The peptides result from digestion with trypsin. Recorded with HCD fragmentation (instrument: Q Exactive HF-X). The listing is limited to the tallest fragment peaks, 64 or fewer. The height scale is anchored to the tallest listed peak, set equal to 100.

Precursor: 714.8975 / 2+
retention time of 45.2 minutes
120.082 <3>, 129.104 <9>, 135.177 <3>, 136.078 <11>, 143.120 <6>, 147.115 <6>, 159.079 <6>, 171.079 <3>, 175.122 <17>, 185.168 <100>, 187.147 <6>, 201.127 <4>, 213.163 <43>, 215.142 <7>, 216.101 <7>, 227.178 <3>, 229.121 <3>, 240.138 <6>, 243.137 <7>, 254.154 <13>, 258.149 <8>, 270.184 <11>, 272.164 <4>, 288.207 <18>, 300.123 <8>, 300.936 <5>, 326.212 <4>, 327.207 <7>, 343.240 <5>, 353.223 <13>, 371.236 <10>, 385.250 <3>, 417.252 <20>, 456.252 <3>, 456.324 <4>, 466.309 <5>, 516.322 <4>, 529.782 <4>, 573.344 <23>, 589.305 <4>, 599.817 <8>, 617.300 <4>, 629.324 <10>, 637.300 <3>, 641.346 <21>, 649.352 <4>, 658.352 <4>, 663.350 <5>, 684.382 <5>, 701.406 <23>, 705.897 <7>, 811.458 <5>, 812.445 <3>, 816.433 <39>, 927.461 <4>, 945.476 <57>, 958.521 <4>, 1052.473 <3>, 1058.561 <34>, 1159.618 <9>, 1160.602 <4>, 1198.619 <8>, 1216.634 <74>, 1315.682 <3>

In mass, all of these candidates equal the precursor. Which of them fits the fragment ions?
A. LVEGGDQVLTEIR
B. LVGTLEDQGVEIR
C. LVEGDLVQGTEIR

Option B. Ion matches (b and y): 8 for A, 16 for B and 7 for C.

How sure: 0.99
What each peak is: a2 at 185.168, y11 at 1216.634, y8 at 945.476, b2 at 213.163, y7 at 816.433, y9 at 1058.561, y5 at 573.344, y6 at 701.406, y3 at 417.252, y2 at 288.207, y1 at 175.122, internal-GTL-H2O at 254.154, b4-H2O at 353.223, b3 at 270.184, b4 at 371.236, y10 at 1159.618, y11-H2O++ at 599.817, y11-H2O at 1198.619, internal-VGT at 258.149, internal-TL at 215.142, precursor-H2O++ at 705.897, internal-LE at 243.137, internal-TL-CO at 187.147, internal-VGT-H2O at 240.138, internal-GT at 159.079, a4 at 343.240, y6-NH3 at 684.382, b5-H2O at 466.309, internal-VE-CO at 201.127, y12-H2O++ at 649.352, y9++ at 529.782, y8-H2O at 927.461, y4 at 516.322, internal-GTL at 272.164, y12++ at 658.352, internal-VE at 229.121